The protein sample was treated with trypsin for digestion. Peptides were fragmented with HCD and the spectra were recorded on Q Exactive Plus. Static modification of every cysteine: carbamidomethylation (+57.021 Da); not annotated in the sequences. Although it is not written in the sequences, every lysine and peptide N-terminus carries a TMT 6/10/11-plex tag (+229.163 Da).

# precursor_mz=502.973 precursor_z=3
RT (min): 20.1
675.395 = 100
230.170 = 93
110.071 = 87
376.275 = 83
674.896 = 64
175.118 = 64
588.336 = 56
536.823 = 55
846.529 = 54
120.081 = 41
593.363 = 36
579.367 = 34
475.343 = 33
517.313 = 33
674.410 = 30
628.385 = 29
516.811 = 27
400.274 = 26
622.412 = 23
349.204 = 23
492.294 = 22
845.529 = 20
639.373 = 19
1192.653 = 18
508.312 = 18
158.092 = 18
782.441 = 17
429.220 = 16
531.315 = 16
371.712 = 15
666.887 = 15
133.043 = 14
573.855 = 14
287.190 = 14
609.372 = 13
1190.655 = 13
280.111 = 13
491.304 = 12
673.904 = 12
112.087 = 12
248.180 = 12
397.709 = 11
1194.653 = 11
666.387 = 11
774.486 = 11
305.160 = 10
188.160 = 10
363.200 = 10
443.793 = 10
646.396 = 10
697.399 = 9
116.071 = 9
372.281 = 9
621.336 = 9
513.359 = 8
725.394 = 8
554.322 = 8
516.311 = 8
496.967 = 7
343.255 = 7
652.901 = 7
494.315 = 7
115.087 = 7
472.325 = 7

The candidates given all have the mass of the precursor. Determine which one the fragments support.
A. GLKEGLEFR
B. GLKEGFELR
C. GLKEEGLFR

C - GLKEEGLFR. b and y ions matched to peaks: 7 for A, 6 for B and 10 for C.

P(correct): 99%
Peak identities: 112.09 [immonium R-NH3] | 120.08 [immonium F] | 158.09 [y1-NH3] | 175.12 [y1] | 230.17 [tag ion] | 287.19 [b1] | 305.16 [y2-NH3] | 372.28 [a2] | 400.27 [b2] | 443.79 [b4^2+] | 492.29 [y4] | 496.97 [precursor-H2O^3+] | 508.31 [b5^2+] | 536.82 [b6^2+] | 554.32 [y7^2+] | 593.36 [b7^2+] | 621.34 [y5]